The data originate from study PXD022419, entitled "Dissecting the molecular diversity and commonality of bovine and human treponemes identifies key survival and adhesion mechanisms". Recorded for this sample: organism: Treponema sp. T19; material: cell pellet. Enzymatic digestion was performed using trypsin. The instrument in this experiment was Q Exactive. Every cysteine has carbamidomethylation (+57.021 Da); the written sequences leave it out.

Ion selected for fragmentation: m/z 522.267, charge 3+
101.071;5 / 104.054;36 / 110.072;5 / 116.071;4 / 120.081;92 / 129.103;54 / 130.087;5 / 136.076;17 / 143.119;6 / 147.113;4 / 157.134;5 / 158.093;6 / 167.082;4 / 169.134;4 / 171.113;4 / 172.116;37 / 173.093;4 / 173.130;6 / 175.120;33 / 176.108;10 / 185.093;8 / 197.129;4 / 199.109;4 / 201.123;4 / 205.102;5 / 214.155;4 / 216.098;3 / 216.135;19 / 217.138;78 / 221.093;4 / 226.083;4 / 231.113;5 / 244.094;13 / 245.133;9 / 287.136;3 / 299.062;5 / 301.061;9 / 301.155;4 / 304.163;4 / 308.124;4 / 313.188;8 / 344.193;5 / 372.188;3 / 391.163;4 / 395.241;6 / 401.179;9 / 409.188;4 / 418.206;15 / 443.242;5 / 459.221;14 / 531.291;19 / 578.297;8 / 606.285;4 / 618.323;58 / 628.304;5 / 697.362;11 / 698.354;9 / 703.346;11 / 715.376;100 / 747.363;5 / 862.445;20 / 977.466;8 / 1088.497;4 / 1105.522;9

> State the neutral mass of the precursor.
It comes to 1563.779 Da, via (m/z − 1.00728) × 3.

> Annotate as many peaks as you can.
175.120: y1 +R, 304.163: y2 +E, 418.206: y3 +N, 531.291: y4 +I, 618.323: y5 +S, 715.376: y6 +P, 862.445: y7 +F, 977.466: y8 +D, 1105.522: y9 +Q, 245.133: b2 +MI, 703.346: b6, 158.093: y1-NH3, 287.136: y2-NH3, 401.179: y3-NH3, 301.155: y5-NH3^2, 697.362: y6-H2O, 698.354: y6-NH3, 1088.497: y9-NH3, 217.138: a2, 167.082: internal-PS-H2O, 173.130: internal-IS-CO, 185.093: internal-PS, 201.123: internal-IS, 216.098: internal-QD-CO, 216.135: internal-SK, 244.094: internal-QD, 344.193: internal-SKQ, 372.188: internal-KQD, 391.163: internal-QDF, 459.221: internal-SKQD, 101.071: Imm-Q, 104.054: Imm-M, 120.081: Imm-F

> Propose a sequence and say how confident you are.
#1 MISKQDFPSINER - 0.99

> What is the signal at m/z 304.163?
Peak m/z 304.163 -> y2: the last 2 residues (ER), charge 1+.

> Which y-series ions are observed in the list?
y1, y2, y3, y4, y5, y6, y7, y8 and y9.